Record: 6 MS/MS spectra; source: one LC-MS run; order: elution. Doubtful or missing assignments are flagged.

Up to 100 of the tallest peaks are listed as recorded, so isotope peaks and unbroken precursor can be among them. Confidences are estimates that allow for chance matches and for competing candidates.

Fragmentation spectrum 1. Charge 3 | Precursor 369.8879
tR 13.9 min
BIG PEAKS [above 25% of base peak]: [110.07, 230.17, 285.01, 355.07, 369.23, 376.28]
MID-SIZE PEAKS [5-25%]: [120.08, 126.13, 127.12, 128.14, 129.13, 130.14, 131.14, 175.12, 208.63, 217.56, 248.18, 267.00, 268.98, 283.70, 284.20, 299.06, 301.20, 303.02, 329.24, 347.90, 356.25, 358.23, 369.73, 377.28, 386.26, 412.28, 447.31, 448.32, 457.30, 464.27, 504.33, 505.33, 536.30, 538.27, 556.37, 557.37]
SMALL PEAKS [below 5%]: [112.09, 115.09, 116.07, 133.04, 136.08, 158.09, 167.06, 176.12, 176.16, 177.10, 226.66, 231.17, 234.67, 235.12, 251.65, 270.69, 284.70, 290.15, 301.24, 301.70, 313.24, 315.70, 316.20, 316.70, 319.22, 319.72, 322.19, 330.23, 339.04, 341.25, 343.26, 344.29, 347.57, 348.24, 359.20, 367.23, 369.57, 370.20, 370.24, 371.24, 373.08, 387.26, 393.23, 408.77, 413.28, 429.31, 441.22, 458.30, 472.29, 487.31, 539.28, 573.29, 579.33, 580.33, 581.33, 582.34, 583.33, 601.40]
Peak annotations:
ion	m/z
y1	175.12
y3	441.22
y4	538.27
b1	358.23
b2	457.30
y1-NH3	158.09
a1	330.23
a2	429.31
imm H	110.07
imm R-NH3	112.09
whole tag	230.17
reporter	126.13
reporter	127.12
reporter	128.14
reporter	129.13
reporter	130.14
reporter	131.14
y1 iso1	176.12
whole tag iso1	231.17
b2 iso1	458.30
y4 iso1	539.28
Best match: (+229.16)-QVLPHER
Reliability: 90%
Modified residues: a TMT 6/10/11-plex tag on the N-terminus
Precursor mass error: +1.7 ppm
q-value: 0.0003
Species: Rattus norvegicus

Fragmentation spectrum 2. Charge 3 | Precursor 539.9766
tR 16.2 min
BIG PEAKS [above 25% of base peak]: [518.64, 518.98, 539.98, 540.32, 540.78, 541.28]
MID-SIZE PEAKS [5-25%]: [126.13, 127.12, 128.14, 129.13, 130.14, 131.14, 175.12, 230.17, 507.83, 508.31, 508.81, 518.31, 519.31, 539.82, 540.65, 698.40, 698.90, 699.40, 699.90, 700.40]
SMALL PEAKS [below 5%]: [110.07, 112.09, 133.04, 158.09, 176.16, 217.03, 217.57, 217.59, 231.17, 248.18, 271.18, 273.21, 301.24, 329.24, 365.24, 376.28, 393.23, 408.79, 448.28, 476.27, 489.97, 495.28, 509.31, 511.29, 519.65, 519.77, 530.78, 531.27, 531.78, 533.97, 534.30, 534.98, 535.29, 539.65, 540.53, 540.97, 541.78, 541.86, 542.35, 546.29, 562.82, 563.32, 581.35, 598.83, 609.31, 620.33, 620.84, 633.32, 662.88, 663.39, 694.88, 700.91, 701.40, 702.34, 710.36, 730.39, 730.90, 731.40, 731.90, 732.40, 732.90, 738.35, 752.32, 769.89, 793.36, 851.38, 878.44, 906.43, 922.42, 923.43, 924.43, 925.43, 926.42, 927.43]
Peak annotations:
ion	m/z
y1	376.28
b1	393.23
b3	609.31
b4	738.35
a1	365.24
a4	710.36
precursor-CH4SO^3	518.64
precursor-H2O^3	533.97
precursor-NH3^3	534.30
precursor^3	539.98
whole tag	230.17
reporter	126.13
reporter	127.12
reporter	128.14
reporter	129.13
reporter	130.14
reporter	131.14
whole tag iso1	231.17
precursor-CH4SO^3 iso1	518.98
precursor-CH4SO^3 iso2	519.31
precursor-CH4SO^3 iso3	519.65
Best match: (+229.16)-YSEEM(+15.99)K(+229.16)K(+229.16)
Reliability: 90%
Modified residues: a TMT 6/10/11-plex tag on the N-terminus, oxidation on M5, a TMT 6/10/11-plex tag on K6 and a TMT 6/10/11-plex tag on K7
Precursor mass error: +1.7 ppm
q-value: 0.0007

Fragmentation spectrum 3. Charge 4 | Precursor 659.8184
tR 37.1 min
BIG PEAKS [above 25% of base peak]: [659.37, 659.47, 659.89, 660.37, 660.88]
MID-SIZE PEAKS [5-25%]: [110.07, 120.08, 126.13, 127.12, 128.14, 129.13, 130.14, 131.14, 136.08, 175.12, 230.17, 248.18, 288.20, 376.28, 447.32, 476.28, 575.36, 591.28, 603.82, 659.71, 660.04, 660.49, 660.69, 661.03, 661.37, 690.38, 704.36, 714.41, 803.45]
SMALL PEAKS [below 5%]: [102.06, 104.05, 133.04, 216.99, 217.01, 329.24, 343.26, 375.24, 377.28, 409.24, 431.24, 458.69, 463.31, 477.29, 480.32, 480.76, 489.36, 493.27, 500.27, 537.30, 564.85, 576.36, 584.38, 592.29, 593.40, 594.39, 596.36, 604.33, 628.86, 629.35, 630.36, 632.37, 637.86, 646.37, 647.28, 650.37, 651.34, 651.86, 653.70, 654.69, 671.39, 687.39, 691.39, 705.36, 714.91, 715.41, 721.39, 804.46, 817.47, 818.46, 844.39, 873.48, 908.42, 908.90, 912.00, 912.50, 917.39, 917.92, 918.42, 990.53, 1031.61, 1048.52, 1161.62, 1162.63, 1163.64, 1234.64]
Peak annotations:
ion	m/z
y1	175.12
y2	288.20
y3	375.24
y4	476.28
y5	575.36
y6	690.38
y7	803.45
y11	1234.64
b2	431.24
b3	591.28
b4	704.36
b14^2	917.39
y16-H2O^2	908.42
b14-NH3^2	908.90
imm E	102.06
imm M	104.05
imm H	110.07
imm C(cam)	133.04
whole tag	230.17
reporter	126.13
reporter	127.12
reporter	128.14
reporter	129.13
reporter	130.14
reporter	131.14
y4 iso1	477.29
y5 iso1	576.36
y6 iso1	691.39
b4 iso1	705.36
Best match: (+229.16)-NSC(+57.02)IVC(+57.02)NMGHSNTEIDVTSLR
Reliability: 99%
Modified residues: a TMT 6/10/11-plex tag on the N-terminus, carbamidomethylation on C3 and carbamidomethylation on C6
Precursor mass error: +3.4 ppm
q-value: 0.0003
Species: Rattus norvegicus

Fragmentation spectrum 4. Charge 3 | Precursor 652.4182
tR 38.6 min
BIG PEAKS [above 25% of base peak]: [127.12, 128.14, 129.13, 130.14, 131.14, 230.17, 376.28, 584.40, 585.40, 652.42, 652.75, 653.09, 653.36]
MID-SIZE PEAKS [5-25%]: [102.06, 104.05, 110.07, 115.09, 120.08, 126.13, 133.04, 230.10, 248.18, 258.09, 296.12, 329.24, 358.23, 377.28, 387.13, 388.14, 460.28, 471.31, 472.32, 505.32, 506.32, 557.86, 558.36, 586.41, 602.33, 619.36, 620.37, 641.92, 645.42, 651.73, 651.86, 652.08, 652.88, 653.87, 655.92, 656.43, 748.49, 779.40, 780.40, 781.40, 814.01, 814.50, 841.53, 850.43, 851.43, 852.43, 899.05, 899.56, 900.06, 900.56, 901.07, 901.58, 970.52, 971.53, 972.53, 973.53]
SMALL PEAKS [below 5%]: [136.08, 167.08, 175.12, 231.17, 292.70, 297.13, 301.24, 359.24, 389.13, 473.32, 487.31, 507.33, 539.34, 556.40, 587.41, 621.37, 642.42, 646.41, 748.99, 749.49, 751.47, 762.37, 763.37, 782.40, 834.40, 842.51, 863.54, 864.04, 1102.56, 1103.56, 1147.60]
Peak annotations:
ion	m/z
y1	376.28
y4	645.42
y6	841.53
y10^2	748.49
y11^2	814.01
b1	329.24
b2	460.28
b6^2	557.86
b8^2	655.92
a1	301.24
precursor^3	652.42
imm M	104.05
whole tag	230.17
reporter	126.13
reporter	127.12
reporter	128.14
reporter	129.13
reporter	130.14
reporter	131.14
whole tag iso1	231.17
y1 iso1	377.28
b6^2 iso1	558.36
precursor^3 iso1	652.75
precursor^3 iso2	653.09
y10^2 iso1	748.99
y10^2 iso2	749.49
Best match: (+229.16)-VMPLSK(+229.16)PVPATK(+229.16)
Reliability: 99%
Modified residues: a TMT 6/10/11-plex tag on the N-terminus, a TMT 6/10/11-plex tag on K6 and a TMT 6/10/11-plex tag on K12
Precursor mass error: +3.6 ppm
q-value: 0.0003
Species: Rattus norvegicus
Likely also present: (+229.16)-QLLPC(+57.02)EMAC(+57.02)NEK(+229.16)/3 at m/z 651.00, with b2 471.31, y2 505.32, b3 584.40, y3 619.36, y4 779.40, y5 850.43, b6 970.52

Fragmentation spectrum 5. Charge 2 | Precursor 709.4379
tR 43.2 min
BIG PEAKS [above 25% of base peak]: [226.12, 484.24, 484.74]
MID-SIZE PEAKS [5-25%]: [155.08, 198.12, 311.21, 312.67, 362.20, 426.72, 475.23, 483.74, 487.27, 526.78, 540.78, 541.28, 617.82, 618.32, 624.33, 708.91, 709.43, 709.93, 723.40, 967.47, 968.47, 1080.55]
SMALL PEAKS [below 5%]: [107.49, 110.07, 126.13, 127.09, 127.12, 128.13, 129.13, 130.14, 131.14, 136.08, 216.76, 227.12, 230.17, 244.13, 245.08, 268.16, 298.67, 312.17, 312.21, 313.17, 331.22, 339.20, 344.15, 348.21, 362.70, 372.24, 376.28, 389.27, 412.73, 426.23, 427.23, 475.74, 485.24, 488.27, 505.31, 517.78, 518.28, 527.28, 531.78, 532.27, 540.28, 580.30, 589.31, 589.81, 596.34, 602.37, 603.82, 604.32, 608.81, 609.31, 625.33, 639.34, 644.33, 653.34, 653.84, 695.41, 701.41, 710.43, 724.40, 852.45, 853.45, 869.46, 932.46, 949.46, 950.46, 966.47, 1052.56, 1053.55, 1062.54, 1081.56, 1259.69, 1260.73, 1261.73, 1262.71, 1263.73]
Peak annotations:
ion	m/z
y1	376.28
y2	505.31
b1	331.22
b4	701.41
whole tag	230.17
reporter	126.13
reporter	127.12
reporter	128.13
reporter	129.13
reporter	130.14
reporter	131.14
Best match: (+229.16)-TLQEVLEK(+229.16)
Reliability: 60%

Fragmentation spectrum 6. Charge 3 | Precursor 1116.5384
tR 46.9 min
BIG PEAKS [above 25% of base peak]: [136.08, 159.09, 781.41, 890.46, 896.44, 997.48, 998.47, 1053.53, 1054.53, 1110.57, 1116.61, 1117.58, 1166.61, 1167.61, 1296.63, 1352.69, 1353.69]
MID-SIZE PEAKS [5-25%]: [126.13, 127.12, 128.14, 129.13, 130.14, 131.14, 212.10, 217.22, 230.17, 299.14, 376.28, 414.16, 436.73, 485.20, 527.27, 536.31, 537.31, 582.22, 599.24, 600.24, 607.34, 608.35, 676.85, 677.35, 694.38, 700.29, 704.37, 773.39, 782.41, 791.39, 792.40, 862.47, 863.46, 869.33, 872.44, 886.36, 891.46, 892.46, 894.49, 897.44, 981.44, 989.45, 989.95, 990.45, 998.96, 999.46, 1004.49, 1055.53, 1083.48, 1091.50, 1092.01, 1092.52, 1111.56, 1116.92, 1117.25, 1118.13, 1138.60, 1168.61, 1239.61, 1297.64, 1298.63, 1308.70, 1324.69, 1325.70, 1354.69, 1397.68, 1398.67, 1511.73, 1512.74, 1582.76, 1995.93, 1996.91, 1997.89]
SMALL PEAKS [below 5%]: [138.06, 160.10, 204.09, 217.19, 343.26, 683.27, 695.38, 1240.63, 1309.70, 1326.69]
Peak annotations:
ion	m/z
y1	376.28
y2	536.31
y3	607.34
y4	694.38
y5	781.41
y6	896.44
y7	997.48
y8	1110.57
y9	1239.61
y10	1296.63
y11	1397.68
y12	1511.73
y13	1582.76
y17	1995.93
y18^2	1091.50
b1	343.26
b4	704.37
b5	791.39
b6	890.46
b7	1053.53
b8	1166.61
b9	1352.69
y4-NH3	677.35
y17-H2O^2	989.45
y17-NH3^2	989.95
b5-H2O	773.39
b6-H2O	872.44
a6	862.47
a9	1324.69
int(PN)	212.10
int(PNS)	299.14
int(PNSD)	414.16
int(PNSDA)	485.20
int(PNSDAN)	599.24
imm Y	136.08
imm W	159.09
whole tag	230.17
reporter	126.13
reporter	127.12
reporter	128.14
reporter	129.13
reporter	130.14
reporter	131.14
imm W iso1	160.10
y2 iso1	537.31
int(PNSDAN) iso1	600.24
y3 iso1	608.35
y4 iso1	695.38
y5 iso1	782.41
b5 iso1	792.40
b6 iso1	891.46
b6 iso2	892.46
y6 iso1	897.44
y17-NH3^2 iso1	990.45
b7 iso1	1054.53
b7 iso2	1055.53
y18^2 iso1	1092.01
y18^2 iso2	1092.52
b8 iso1	1167.61
b8 iso2	1168.61
y10 iso1	1297.64
a9 iso1	1325.70
a9 iso2	1326.69
b9 iso1	1353.69
b9 iso2	1354.69
y12 iso1	1512.74
Best match: (+229.16)-IC(+57.02)NSSVYLWPNSDANTGELTDSSAC(+57.02)K(+229.16)
Reliability: 99%
Modified residues: a TMT 6/10/11-plex tag on the N-terminus, carbamidomethylation on C2, carbamidomethylation on C25 and a TMT 6/10/11-plex tag on K26
Precursor mass error: +2.5 ppm
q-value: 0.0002
Species: Rattus norvegicus

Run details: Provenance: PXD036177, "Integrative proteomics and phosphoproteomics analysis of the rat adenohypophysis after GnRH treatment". Organism: Rattus norvegicus. Experimental condition: material: adenohypophysis; multiplexed conditions: negative control and GnRH (gonadorelin) treated. Digested with trypsin. Measured on Q Exactive HF (HCD).